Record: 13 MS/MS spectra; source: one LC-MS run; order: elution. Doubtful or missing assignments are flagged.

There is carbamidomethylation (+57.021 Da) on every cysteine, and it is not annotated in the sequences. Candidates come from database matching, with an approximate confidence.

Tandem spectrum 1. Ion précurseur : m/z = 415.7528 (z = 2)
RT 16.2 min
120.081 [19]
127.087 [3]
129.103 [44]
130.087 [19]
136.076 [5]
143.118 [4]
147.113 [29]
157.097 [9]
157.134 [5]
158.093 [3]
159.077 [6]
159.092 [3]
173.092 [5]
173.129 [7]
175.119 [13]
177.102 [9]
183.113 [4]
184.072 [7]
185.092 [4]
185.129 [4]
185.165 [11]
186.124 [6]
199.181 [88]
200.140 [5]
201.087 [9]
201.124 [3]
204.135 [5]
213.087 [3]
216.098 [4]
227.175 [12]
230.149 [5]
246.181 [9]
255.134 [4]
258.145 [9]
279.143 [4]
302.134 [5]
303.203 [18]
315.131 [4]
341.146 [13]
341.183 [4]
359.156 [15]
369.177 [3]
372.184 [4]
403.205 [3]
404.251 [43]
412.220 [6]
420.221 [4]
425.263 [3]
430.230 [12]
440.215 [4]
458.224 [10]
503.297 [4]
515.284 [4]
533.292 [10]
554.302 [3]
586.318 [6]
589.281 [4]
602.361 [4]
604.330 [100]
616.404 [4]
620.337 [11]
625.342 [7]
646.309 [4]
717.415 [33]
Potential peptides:
1. IIAETGVK - 0.99
Modifications: none; Calculated mass: 829.4909 Da; Bond coverage: 7 of 7; Precursor neutral mass: 829.491 Da
Annotation:
129.103 → y1-H2O
130.087 → y1-NH3
147.113 → y1
157.097 → internal GV
157.134 → internal IA-CO
159.077 → internal TG
173.092 → internal AE-CO
185.129 → internal IA
199.181 → a2
201.087 → internal AE
227.175 → b2
246.181 → y2
258.145 → y5-H2O++
302.134 → internal AET
303.203 → y3
359.156 → internal AETG
404.251 → y4
515.284 → y5-H2O
533.292 → y5
586.318 → y6-H2O
604.330 → y6
717.415 → y7

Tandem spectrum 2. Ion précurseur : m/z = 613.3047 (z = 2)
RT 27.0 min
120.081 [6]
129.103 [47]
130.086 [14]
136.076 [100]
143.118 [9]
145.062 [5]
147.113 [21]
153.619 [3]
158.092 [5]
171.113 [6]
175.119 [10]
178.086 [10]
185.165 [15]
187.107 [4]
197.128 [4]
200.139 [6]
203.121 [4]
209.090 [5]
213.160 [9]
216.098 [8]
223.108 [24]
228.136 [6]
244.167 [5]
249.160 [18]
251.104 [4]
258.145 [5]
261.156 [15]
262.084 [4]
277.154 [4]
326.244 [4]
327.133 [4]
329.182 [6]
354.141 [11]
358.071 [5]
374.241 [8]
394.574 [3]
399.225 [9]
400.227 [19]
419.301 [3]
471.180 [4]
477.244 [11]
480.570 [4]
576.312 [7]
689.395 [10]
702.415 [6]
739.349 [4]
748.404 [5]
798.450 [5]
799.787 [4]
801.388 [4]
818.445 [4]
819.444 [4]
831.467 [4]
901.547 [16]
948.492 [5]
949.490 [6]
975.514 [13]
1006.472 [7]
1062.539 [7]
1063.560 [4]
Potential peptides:
1. YSGSESQIINK - 0.90
Modifications: none; Calculated mass: 1224.5986 Da; Bond coverage: 7 of 10; Precursor neutral mass: 1224.595 Da
Annotation:
129.103 → y1-H2O
130.086 → y1-NH3
136.076 → Imm-Y
147.113 → y1
223.108 → a2
251.104 → b2
261.156 → y2
329.182 → internal SQI
374.241 → y3
702.415 → y6
831.467 → y7
975.514 → y9
1062.539 → y10

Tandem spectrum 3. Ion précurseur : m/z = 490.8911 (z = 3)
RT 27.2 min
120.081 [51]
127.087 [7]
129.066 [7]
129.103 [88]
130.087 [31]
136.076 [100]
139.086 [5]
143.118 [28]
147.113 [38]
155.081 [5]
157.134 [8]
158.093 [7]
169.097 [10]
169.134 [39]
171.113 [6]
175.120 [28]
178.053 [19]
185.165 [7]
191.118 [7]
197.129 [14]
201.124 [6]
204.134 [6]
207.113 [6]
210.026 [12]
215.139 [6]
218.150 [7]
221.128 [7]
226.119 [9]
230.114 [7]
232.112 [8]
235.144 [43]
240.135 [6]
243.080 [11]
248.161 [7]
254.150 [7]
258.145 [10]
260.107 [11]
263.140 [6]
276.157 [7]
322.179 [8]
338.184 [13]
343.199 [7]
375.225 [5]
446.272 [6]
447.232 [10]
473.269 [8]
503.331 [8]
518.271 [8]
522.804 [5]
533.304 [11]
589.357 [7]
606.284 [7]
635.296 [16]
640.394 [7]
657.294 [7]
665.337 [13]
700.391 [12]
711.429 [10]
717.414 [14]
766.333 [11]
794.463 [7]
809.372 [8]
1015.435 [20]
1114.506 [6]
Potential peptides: unidentified
Precursor neutral mass: 1469.651 Da

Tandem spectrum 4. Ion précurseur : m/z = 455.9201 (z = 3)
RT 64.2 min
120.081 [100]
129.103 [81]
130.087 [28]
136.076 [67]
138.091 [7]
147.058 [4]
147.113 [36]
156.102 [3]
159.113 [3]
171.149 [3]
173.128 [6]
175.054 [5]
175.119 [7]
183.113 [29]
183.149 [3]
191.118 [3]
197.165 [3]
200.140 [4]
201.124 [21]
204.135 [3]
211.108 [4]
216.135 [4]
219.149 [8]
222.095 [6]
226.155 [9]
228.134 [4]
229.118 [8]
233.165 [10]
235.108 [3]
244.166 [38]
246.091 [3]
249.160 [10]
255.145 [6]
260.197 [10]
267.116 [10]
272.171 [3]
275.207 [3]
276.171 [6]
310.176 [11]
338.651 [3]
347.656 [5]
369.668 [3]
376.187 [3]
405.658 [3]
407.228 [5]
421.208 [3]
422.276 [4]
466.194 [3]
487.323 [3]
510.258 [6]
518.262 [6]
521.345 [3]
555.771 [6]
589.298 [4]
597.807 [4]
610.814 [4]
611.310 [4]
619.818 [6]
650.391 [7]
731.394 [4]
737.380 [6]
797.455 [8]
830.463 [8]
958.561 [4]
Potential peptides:
1. MYIKVEDNIIK - 0.90
Modifications: none; Calculated mass: 1364.7374 Da; Bond coverage: 6 of 10; Precursor neutral mass: 1364.738 Da
Annotation:
129.103 → y1-H2O
130.087 → y1-NH3
136.076 → Imm-Y
147.113 → y1
244.166 → y4++
260.197 → y2
267.116 → a2
487.323 → y4
731.394 → y6
830.463 → y7
958.561 → y8

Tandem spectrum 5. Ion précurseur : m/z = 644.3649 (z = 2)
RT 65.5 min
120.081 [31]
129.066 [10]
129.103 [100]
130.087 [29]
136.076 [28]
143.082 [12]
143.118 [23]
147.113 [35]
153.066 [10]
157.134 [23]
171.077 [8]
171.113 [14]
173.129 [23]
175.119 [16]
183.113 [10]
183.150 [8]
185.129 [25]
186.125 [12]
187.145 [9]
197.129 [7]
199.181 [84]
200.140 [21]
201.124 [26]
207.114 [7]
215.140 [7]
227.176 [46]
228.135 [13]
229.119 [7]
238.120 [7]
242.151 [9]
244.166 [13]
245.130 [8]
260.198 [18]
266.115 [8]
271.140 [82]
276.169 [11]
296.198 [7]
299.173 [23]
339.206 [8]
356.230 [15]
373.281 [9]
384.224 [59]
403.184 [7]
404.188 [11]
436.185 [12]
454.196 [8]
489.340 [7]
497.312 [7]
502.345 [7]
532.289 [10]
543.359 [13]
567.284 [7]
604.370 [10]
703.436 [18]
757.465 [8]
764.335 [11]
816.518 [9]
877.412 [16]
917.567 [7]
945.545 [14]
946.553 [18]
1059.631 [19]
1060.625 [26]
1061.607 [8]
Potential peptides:
1. (-17.03)-QTASTIVDLTKK - 0.90
Modifications: cyclisation to pyroglutamate on the N-terminus; Calculated mass: 1286.7082 Da; Bond coverage: 6 of 11; Precursor neutral mass: 1286.715 Da
Annotation:
129.103 → y1-H2O
130.087 → y1-NH3
147.113 → y1
266.115 → b3-H2O
454.196 → b5-H2O
489.340 → y4
567.284 → b6-H2O
604.370 → y5
703.436 → y6
816.518 → y7
917.567 → y8

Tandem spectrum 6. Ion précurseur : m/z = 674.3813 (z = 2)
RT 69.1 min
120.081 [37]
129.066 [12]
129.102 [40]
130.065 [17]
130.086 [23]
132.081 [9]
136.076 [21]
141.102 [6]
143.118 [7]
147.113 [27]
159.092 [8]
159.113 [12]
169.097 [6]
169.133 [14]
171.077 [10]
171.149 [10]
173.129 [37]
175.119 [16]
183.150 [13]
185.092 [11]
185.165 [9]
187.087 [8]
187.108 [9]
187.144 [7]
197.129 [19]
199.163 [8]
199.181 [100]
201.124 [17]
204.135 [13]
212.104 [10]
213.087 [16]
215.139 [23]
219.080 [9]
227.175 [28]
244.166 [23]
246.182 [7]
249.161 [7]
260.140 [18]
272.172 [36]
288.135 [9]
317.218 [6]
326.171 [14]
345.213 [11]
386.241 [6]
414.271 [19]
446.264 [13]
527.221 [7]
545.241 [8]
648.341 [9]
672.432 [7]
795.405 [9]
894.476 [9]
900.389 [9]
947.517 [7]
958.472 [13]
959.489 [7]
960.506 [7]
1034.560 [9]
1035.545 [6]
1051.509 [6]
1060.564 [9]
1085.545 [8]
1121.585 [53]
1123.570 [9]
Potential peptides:
1. LISSGSMLITTPK - 0.99
Modifications: none; Calculated mass: 1346.7479 Da; Bond coverage: 8 of 12; Precursor neutral mass: 1346.748 Da
Annotation:
129.102 → y1-H2O
130.086 → y1-NH3
147.113 → y1
199.181 → a2
227.175 → b2
244.166 → y2
345.213 → y3
446.264 → y4
672.432 → y6
947.517 → y9
1034.560 → y10
1121.585 → y11

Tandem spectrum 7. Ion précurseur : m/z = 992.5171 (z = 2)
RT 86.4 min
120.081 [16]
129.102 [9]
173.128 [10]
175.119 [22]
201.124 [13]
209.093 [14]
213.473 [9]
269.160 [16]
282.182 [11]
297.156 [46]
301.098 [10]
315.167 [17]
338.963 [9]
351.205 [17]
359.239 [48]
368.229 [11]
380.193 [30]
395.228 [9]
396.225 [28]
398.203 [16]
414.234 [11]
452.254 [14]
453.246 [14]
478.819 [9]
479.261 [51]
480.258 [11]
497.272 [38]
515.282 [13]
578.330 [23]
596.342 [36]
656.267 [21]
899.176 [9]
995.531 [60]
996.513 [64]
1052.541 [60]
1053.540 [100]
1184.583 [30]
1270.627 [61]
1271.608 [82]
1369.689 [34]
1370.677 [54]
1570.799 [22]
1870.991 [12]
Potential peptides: unknown
Precursor neutral mass: 1983.020 Da

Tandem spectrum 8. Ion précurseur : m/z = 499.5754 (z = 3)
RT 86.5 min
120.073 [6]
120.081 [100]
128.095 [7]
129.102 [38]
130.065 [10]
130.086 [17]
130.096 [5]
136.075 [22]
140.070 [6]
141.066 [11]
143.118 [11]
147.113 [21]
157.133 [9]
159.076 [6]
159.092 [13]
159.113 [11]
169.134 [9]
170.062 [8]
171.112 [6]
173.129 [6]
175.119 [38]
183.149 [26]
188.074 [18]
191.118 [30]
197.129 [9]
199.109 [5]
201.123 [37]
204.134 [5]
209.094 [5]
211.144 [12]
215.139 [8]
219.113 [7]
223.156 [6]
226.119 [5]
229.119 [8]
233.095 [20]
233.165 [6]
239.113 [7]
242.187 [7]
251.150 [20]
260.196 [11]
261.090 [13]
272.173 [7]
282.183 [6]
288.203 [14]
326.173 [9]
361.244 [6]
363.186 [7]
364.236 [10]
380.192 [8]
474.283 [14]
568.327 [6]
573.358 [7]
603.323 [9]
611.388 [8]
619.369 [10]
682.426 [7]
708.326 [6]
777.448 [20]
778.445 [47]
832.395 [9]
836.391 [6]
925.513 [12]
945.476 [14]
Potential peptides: no confident match
Precursor neutral mass: 1495.704 Da

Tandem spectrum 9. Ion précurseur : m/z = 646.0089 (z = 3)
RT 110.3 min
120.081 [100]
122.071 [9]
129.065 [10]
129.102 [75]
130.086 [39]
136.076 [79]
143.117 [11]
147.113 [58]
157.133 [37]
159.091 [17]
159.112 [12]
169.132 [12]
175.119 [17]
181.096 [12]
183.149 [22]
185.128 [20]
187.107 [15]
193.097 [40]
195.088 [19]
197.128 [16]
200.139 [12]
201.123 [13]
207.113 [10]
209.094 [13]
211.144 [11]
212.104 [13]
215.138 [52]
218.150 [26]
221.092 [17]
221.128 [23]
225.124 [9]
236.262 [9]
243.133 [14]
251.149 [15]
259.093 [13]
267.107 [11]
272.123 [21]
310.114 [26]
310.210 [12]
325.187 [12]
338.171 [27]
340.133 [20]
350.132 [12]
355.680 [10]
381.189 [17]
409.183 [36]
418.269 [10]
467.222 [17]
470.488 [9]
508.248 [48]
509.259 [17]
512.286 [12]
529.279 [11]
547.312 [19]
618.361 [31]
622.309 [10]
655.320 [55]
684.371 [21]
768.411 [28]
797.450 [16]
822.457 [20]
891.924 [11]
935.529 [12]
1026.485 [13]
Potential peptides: unknown
Precursor neutral mass: 1935.005 Da

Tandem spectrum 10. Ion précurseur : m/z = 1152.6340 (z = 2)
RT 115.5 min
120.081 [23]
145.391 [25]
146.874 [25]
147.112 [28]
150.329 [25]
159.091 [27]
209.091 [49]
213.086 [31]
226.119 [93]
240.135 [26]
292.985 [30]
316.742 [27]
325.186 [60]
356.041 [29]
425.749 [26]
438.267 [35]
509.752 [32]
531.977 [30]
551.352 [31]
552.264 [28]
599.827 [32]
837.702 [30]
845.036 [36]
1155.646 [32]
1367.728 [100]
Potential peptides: not identified
Precursor neutral mass: 2303.253 Da

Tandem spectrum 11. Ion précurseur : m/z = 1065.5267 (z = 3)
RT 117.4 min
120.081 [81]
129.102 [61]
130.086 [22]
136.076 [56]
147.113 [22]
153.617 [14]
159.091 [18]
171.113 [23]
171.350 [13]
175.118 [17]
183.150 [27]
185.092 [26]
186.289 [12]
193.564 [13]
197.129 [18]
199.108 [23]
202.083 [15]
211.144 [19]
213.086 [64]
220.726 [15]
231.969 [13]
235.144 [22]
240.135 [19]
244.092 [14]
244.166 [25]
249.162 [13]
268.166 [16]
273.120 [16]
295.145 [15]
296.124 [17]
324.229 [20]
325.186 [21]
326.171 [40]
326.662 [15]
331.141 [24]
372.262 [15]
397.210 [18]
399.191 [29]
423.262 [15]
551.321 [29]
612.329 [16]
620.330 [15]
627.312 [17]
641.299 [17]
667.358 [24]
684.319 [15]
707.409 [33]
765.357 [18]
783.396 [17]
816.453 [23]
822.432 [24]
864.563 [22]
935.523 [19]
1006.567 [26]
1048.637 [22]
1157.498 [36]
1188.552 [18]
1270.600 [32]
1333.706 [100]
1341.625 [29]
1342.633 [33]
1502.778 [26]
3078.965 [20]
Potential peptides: unknown
Precursor neutral mass: 3193.558 Da

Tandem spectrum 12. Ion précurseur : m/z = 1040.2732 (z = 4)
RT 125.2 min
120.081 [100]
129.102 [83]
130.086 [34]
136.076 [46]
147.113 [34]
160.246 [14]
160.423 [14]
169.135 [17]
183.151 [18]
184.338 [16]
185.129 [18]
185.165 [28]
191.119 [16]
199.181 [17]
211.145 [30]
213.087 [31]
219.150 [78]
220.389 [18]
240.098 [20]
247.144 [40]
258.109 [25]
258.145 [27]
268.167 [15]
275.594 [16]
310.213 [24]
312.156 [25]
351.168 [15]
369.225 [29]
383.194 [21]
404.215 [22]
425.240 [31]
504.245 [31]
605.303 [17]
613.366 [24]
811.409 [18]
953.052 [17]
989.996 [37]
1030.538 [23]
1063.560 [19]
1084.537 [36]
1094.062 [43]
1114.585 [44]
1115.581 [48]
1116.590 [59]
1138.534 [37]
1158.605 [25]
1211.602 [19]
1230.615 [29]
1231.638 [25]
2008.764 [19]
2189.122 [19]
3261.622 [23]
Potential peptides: no reliable match
Precursor neutral mass: 4157.064 Da

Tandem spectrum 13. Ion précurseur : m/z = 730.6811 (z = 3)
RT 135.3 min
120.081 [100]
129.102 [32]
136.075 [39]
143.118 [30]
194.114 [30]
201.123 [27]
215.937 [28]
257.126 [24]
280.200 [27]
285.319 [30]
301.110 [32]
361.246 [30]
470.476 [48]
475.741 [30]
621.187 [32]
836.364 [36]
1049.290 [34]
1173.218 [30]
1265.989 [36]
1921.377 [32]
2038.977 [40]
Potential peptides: not identified
Precursor neutral mass: 2189.021 Da

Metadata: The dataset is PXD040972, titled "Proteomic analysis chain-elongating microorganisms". Conditions of this sample: organism: Clostridium kluyveri-dominated enrichment culture; material: cell pellet; medium: mineral medium. Enzyme: trypsin. Fragmentation was carried out by HCD, with Q Exactive as the instrument.